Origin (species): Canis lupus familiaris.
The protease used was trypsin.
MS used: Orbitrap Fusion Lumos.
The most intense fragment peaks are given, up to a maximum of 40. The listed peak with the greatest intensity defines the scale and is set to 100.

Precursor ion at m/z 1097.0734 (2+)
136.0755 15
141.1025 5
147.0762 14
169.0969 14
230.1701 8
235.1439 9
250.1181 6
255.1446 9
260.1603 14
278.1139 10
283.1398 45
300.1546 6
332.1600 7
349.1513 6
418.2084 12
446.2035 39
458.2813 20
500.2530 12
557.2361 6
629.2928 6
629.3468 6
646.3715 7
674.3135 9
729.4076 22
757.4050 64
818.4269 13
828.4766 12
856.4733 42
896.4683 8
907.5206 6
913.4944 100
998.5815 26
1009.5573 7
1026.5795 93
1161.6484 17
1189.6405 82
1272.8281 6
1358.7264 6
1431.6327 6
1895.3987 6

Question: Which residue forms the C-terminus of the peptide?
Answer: Q (glutamine).

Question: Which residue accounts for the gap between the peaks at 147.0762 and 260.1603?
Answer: The gap comes to 113.0841. The residue that fits is leucine or isoleucine (L/I), residue mass 113.0841.

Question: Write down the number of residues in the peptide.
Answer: It contains 18 residues.

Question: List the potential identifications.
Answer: [TMT6plex]-LDNGQVGLYPANYVEAIQ
How sure: 99%

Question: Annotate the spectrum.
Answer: {"913.4944": "b7", "1026.5795": "b8", "1189.6405": "b9", "757.4050": "b5", "283.1398": "int PAN", "856.4733": "b6", "446.2035": "int YPAN", "998.5815": "a8", "729.4076": "a5", "458.2813": "b2", "1161.6484": "a9", "136.0755": "imm(Y)", "169.0969": "int PA", "260.1603": "y2", "147.0762": "y1", "828.4766": "a6", "278.1139": "int NY", "674.3135": "int PANYVE", "230.1701": "intact tag", "896.4683": "b7-NH3", "332.1600": "int YPA", "1009.5573": "b8-NH3", "250.1181": "int NY-CO", "300.1546": "int VEA", "629.3468": "b4", "349.1513": "int ANY", "141.1025": "int PA-CO"}

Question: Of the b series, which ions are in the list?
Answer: b2, b4, b5, b6, b7, b8 and b9.

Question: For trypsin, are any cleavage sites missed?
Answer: The peptide contains none.